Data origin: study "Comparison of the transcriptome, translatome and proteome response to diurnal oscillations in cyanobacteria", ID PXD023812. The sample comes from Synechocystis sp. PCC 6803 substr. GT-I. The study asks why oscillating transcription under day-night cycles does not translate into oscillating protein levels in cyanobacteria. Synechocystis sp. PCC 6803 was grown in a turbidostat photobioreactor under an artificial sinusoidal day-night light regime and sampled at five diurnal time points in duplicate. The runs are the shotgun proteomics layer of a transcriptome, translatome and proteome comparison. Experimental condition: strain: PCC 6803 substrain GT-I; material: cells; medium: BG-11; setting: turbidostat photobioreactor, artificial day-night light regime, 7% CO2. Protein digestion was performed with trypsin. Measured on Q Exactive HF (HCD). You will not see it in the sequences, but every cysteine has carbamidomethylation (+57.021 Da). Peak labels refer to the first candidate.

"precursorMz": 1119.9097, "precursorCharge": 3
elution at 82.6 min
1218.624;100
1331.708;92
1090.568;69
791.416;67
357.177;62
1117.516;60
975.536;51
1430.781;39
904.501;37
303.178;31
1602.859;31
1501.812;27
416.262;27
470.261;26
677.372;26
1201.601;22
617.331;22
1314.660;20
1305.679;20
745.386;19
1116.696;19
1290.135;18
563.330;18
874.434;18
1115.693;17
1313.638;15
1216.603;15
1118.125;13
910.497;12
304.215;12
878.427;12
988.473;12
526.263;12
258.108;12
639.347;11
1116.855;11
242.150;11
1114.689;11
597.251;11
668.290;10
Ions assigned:
1218.624  y10
1331.708  y11
1090.568  y9
791.416  y6
357.177  b3
1117.516  b9
975.536  y8
1430.781  y12
904.501  y7
303.178  y2
1602.859  y14
1501.812  y13
416.262  y3
470.261  b4
677.372  y5
1201.601  y10-NH3
617.331  b5
745.386  b6
563.330  y4
874.434  b7
1313.638  b11
988.473  b8
526.263  internal PVGGTN
258.108  internal EQ
242.150  internal QI
Plausible peptides:
  VEQIFQENEPVGGTNLTAVLQDALNNFLQR	high, 99%
Matched intensity: 81%
Bonds covered: 21 of 29
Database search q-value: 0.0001
Taxon: Synechocystis sp.
Measured neutral mass: 3356.707 Da